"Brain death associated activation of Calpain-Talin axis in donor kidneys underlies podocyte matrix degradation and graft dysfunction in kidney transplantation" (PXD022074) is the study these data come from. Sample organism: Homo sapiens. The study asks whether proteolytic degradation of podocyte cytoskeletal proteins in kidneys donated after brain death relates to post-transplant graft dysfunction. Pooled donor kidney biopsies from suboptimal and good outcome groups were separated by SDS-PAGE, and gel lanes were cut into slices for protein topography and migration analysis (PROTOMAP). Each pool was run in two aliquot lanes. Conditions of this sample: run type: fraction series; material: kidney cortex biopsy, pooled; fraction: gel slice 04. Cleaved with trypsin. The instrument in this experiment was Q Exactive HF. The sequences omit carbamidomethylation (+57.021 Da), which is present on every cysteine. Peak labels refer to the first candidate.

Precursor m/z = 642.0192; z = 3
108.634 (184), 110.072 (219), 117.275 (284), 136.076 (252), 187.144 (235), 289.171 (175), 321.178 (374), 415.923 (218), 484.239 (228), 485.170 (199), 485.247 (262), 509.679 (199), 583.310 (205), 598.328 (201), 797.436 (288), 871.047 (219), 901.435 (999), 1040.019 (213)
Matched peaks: 321.178 [y3], 484.239 [y4], 583.310 [y5], 797.436 [y7], 485.247 [b4], 598.328 [b5], 901.435 [b8], 136.076 [Imm-Y]
Peptide: NRDVLSTDILTLVYSSK [90%]
Matched intensity: 57%; Cleavages seen: 7 of 16; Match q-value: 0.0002; Source protein: Unconventional myosin-VIIb (MYO7B, Q6PIF6); Position in protein: 569-585; Taxon: Homo sapiens; Order not fixed by the main ion series: N1-V4, S6-D8, T11-L12, S15-K17